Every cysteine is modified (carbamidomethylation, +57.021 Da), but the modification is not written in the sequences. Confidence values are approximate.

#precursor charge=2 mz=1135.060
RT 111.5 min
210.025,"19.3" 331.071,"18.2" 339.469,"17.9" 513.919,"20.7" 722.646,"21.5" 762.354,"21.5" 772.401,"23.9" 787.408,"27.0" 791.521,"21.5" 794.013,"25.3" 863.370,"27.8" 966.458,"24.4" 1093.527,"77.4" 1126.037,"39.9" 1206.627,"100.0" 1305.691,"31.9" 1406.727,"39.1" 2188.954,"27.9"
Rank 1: FTAGDFSHTVIQNVSQAQYR
Probability: 0.90
Mods: none
Elemental formula: C100H149N29O32
Monoisotopic mass: 2268.0923 Da
Bonds covered: 6 of 19
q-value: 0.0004
Protein: V-type proton ATPase subunit D (vha-14, P34462)
Protein positions: 76-95
Protein's organism: Caenorhabditis elegans
Neutral mass: 2268.105 Da
Order taken from the database: F1-S7, Q12-Q18, Y19-R20
Fragment assignments:
| m/z | ion |
|---|---|
| 1093.527 | y9 |
| 1206.627 | y10 |
| 1305.691 | y11 |
| 1406.727 | y12 |
| 772.401 | y13^2+ |
| 863.370 | b8 |
| 966.458 | b18^2+ |
| 1126.037 | precursor-18^2+ |

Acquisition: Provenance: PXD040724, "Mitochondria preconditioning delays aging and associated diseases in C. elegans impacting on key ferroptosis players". The sample was prepared from Caenorhabditis elegans. The study asks whether mild iron depletion, through frataxin silencing or the iron chelator bipyridine, protects C. elegans against hypoxia-, age- and proteotoxicity-induced neuromuscular decline, possibly by counteracting ferroptosis. Proteomics of worm lysates was used to examine the mechanism. Sample details: material: whole worms; extract: tryptic digest of worm lysate. Enzyme used for proteolysis: trypsin. Instrument of acquisition: Q Exactive.